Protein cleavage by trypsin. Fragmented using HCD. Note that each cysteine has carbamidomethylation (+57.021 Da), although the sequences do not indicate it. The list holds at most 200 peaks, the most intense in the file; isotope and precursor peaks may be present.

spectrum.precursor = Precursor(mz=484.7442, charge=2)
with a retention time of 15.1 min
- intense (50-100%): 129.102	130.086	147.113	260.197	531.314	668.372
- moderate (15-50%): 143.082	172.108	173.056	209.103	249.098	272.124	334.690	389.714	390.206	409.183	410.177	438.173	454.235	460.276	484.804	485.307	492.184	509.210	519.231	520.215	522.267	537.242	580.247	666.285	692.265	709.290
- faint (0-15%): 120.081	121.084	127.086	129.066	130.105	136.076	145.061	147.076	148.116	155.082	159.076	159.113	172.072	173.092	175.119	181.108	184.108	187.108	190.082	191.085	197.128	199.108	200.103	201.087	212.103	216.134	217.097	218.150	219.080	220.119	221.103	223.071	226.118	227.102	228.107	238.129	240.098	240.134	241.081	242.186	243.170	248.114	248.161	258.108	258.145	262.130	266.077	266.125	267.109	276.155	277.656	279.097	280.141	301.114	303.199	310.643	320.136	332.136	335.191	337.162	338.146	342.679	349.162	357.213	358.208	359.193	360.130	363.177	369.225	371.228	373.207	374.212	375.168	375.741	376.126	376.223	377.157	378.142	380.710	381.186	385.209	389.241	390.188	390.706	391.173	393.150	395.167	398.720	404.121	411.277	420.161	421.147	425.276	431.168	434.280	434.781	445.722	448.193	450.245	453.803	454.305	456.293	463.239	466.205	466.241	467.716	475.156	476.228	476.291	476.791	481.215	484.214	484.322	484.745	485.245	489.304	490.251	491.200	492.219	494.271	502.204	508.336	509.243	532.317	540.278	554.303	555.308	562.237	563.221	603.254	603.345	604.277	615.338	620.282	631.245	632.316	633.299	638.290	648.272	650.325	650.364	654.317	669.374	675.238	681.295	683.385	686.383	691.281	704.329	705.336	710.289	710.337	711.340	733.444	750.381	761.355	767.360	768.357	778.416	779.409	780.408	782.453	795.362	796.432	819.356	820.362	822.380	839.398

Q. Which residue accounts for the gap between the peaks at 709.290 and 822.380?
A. Measured gap 113.090 versus residue mass 113.084: a match to leucine or isoleucine (L/I).

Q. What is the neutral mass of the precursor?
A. (m/z − 1.00728) × 2 = 967.474 Da.

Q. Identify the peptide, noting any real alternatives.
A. (carb)-EQHAAELK (prob. 99%)

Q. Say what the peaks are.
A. y1 +K at 147.113, y2 +L at 260.197, y3 +E at 389.241, y4 +A at 460.276, y5 +A at 531.314, y6 +H at 668.372, y6 2+ at 334.690, y7 +Q at 796.432, y7 2+ at 398.720, b1 +(carb)-E at 173.056, b2 +Q at 301.114, b3 +H at 438.173, b4 +A at 509.210, b5 +A at 580.247, b6 +E at 709.290, b7 +L at 822.380, y1-H2O at 129.102, y1-NH3 at 130.086, y2-H2O at 242.186, y2-NH3 at 243.170, y3-H2O at 371.228, y6-H2O at 650.364, y7-H2O at 778.416, y7-NH3 at 779.409, y7-H2O 2+ at 389.714, y7-NH3 2+ at 390.206, b3-H2O at 420.161, b3-NH3 at 421.147, b4-H2O at 491.200, b4-NH3 at 492.184, b5-H2O at 562.237, b5-NH3 at 563.221, b6-H2O at 691.281, b6-NH3 at 692.265, a1 at 145.061, a3 at 410.177, a4 at 481.215, a6 at 681.295, parent-NH3 2+ at 476.228, parent 2+ at 484.745, int AA at 143.082, int AE-CO at 173.092, int HA-CO at 181.108, int AE at 201.087, int HA at 209.103, int QH-CO at 238.129, int QH at 266.125, int AAE at 272.124, int HAA at 280.141, int QHA at 337.162, int AAEL at 385.209, int HAAE at 409.183, y1-H2O iso1 at 130.105, y1 iso1 at 148.116, y6 2+ iso1 at 335.191, y7-NH3 2+ iso1 at 390.706, parent 2+ iso1 at 485.245, y5 iso1 at 532.317, y6 iso1 at 669.374, b6 iso1 at 710.289, y7-NH3 iso1 at 780.408

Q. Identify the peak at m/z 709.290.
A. Peak at m/z 709.290, assigned b6: the first 6 residues (EQHAAE), charge 1+.

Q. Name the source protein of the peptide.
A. GRIP1-associated protein 1 (GRIPAP1, Q4V328), residues 552 to 559.

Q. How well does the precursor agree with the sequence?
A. The expected m/z is 484.7434, making the error +1.6 ppm.

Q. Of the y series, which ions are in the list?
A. y1, y2, y3, y4, y5, y6 and y7.